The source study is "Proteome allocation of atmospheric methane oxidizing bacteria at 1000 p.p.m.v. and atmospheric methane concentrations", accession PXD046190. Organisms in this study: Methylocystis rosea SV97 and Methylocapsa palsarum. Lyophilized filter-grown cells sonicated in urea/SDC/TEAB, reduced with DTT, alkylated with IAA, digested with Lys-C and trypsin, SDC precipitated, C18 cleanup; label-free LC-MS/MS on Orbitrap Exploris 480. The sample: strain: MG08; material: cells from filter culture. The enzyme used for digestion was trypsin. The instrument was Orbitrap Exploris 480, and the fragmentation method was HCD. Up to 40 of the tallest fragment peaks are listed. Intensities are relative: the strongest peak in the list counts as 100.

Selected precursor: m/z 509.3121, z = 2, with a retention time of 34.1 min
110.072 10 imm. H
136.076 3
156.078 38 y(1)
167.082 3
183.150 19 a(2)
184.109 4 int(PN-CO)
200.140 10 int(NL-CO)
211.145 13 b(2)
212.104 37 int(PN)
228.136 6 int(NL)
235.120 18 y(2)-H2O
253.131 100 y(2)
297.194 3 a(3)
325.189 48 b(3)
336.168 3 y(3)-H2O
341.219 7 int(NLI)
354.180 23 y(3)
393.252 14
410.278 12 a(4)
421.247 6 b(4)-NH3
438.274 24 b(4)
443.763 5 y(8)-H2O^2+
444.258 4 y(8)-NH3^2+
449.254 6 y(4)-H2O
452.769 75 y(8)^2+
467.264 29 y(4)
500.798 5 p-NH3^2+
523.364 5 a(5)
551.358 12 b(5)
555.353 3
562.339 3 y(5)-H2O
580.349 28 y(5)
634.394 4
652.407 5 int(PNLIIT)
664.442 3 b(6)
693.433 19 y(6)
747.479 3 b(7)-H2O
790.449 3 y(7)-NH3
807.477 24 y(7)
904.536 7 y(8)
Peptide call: LPNLIITPH (70%) / IPNLIITPH (25%)